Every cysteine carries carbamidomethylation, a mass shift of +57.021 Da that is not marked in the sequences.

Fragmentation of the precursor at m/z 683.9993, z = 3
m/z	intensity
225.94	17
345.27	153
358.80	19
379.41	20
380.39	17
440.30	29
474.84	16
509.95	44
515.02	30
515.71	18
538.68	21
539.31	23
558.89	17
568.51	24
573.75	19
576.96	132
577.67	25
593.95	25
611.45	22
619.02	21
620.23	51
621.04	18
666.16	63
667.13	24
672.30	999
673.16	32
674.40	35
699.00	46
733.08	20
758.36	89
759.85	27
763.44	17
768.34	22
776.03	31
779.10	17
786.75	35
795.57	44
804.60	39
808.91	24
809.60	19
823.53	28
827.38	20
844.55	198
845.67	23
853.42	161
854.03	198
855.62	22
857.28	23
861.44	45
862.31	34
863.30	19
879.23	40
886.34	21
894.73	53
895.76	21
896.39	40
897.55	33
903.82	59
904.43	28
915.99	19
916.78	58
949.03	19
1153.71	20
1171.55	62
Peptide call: QKS(+79.97)TEPQPSASATAAVATPK, likely; QKST(+79.97)EPQPSASATAAVATPK, long shot
Neutral mass: 2048.976 Da
Fragment assignments under the best match:
| m/z | ion |
|---|---|
| 345.27 | y3 |
| 611.45 | b11++ |
| 699.00 | y15++ |
| 758.36 | y8 |
| 768.34 | b15++ |
| 804.60 | b17-H3PO4++ |
| 844.55 | b17-H2O++ |
| 853.42 | b17++ |
| 879.23 | b7 |
| 1171.55 | y13 |

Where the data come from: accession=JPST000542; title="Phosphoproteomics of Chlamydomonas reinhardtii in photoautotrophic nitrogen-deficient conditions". Phosphopeptide-enriched digests of Chlamydomonas cells analysed by LC-MS/MS on an LTQ Orbitrap. Experimental condition: organism: Chlamydomonas reinhardtii; material: cells; medium: photoautotrophic, nitrogen-deficient, air with 5% CO2. The proteins were cleaved with trypsin. Mass spectrometer used: LTQ Orbitrap. MS2 resolution: low (0.5 m/z tolerance).